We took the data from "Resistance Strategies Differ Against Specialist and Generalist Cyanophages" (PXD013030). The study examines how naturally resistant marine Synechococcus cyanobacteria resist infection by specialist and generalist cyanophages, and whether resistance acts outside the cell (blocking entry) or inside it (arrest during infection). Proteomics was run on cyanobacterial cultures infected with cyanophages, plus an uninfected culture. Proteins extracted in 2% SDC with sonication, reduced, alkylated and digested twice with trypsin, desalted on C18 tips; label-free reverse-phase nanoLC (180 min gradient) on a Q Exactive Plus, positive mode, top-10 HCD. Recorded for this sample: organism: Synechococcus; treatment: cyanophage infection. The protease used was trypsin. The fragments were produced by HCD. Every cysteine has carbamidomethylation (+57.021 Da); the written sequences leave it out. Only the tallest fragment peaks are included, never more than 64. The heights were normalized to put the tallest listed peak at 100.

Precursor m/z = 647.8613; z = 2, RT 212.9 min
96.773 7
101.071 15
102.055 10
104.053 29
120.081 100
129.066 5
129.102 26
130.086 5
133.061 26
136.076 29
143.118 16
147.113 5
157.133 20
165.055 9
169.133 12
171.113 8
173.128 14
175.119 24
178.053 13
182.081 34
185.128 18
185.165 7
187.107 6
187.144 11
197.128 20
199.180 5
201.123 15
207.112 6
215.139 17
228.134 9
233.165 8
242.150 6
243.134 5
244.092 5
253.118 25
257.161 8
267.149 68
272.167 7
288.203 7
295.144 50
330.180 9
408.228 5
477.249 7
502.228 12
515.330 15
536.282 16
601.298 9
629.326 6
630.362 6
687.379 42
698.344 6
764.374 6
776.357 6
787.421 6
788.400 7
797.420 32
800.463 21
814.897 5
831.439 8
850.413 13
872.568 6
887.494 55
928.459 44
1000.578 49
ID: FFLSLGDNLLR
Confidence in the match: very high
Other contenders: none in contention
Molecular formula: C61H95N15O16 | Theoretical neutral mass: 1293.7081 Da | Explained intensity: 46% | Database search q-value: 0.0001 | Order not shown by the fragments: N8-L9
Labelled peaks:
| m/z | ion |
|---|---|
| 175.119 | y1 |
| 288.203 | y2 |
| 515.330 | y4 |
| 630.362 | y5 |
| 687.379 | y6 |
| 800.463 | y7 |
| 887.494 | y8 |
| 1000.578 | y9 |
| 295.144 | b2 |
| 408.228 | b3 |
| 477.249 | b4-H2O |
| 267.149 | a2 |
| 143.118 | internal-LG-CO |
| 171.113 | internal-LG |
| 173.128 | internal-LS-CO |
| 201.123 | internal-LS |
| 228.134 | internal-NL |
| 120.081 | immonium F |